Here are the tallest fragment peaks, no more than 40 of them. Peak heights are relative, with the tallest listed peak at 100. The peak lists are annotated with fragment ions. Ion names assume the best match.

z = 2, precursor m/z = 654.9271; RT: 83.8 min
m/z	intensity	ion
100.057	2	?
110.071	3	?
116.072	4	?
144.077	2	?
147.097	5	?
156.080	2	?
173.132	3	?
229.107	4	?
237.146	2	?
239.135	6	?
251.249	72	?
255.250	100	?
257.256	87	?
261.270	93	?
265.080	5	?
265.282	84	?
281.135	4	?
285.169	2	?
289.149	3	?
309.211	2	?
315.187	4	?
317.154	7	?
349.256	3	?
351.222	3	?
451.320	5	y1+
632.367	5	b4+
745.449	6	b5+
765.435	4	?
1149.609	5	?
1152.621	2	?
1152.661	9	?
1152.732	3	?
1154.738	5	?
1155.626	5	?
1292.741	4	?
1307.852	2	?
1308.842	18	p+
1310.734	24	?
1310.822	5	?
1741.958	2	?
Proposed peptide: [+304.2071]-AAGQLLK[+304.2071]
Est. probability: 0.90
Modifications: a TMTpro tag on the N-terminus and a TMTpro tag on K7; Chemical formula: C47[13C]14H107N11[15N]4O15; Monoisotopic mass: 1307.8422 Da; Error: -2.0 ppm; Organism: Cricetulus griseus; Precursor neutral mass: 1307.840 Da

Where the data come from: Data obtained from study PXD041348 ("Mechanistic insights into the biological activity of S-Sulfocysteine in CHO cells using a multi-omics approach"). This one is from Cricetulus griseus. Conditions of this sample: run type: fraction series; strain: CHO-K1 GS; material: cells; extract: tryptic peptides, high pH reversed-phase fraction; fraction: fraction 4. The protease used was trypsin. Acquisition instrument: timsTOF Pro.